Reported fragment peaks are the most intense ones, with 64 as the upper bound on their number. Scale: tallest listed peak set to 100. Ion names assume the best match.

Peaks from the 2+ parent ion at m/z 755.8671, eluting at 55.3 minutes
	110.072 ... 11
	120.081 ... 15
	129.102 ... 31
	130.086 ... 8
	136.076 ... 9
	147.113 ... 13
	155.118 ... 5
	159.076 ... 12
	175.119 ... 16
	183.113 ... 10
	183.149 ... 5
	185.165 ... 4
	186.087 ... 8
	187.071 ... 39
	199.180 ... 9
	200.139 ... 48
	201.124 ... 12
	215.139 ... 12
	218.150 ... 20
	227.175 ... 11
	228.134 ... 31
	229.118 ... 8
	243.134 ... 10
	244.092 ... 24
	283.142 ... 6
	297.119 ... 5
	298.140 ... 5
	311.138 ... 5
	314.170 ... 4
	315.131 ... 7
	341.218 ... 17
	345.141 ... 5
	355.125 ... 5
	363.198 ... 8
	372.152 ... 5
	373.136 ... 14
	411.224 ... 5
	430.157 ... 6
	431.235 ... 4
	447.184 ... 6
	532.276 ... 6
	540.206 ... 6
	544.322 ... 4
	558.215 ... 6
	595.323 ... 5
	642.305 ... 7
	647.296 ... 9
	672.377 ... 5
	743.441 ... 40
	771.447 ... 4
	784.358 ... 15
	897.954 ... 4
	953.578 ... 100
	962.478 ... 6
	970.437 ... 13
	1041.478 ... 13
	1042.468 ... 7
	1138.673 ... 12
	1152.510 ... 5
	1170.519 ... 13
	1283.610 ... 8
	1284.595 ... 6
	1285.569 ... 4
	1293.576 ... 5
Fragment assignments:
- imm. H, 110.072
- y1-H2O+, 129.102
- y1-NH3+, 130.086
- y1+, 147.113
- a2+, 200.139
- y2-NH3+, 201.124
- y2+, 218.150
- b2+, 228.134
- internal-LEA, 314.170
- internal-DAQ, 315.131
- b3+, 341.218
- y5+, 532.276
- y11++, 642.305
- y6+, 647.296
- y7+, 784.358
- y8+, 970.437
- y9+, 1041.478
- y10-H2O+, 1152.510
- y10+, 1170.519
- y11+, 1283.610
- b11+, 1293.576
Peptide call: NLLEAWHDAQDAK, probability 99%
Modified residues: none
Calculated monoisotopic mass: 1509.7212 Da
Intensity explained: 38%
Bonds covered: 9 of 12
Source protein: Biosynthetic arginine decarboxylase (speA, Q1D8R4)
Neutral mass: 1509.720 Da
Order taken from the database: N1-L2, A9-D11
Likely interfering peptide: DAGEGQPIPALVSTR (2+), giving y1+ 175.119, b2+ 187.071, b3+ 244.092, y3+ 363.198, b4+ 373.136, b5+ 430.157, b6+ 558.215, y7+ 743.441, y9+ 953.578

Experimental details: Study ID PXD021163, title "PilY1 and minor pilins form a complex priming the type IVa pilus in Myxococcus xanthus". Source species: Myxococcus xanthus DK 1622. Sample details: strain: DK1622 derivative. The protein sample was treated with trypsin for digestion. MS used: Q Exactive.